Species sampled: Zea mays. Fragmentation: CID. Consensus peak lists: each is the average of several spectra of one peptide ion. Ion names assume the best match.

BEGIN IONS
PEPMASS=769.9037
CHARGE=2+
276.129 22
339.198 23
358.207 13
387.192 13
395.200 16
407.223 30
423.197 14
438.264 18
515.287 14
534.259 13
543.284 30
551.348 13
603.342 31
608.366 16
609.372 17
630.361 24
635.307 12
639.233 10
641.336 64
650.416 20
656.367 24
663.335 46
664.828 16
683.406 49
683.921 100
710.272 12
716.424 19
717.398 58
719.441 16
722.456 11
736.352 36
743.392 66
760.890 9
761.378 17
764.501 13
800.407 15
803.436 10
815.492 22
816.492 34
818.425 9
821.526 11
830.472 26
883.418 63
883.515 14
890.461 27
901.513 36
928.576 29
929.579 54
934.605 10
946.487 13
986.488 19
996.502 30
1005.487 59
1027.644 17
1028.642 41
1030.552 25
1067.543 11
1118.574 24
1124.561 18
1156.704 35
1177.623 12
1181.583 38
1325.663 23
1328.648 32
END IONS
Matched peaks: 387.19: y3 +PDR; 534.26: y4 +F; 635.31: y5 +T; 736.35: y6 +T; 883.42: y7 +F; 996.50: y8 +I; 1067.54: y9 +A; 1124.56: y10 +G; 1181.58: y11 +G; 1328.65: y12 +F; 664.83: y12^2; 358.21: b3 +PLF; 543.28: b6 +GGA; 656.37: b7 +I; 803.44: b8 +F; 515.29: a6; 760.89: p-H2O^2; 761.38: p-NH3^2
Candidates, best first:
  PLFGGAIFTTFPDR (confidence 0.99)
Modified residues: none
Molecular formula: C74H107N17O19
Share of listed intensity explained: 24%
Order taken from the database: P1-L2, P12-R14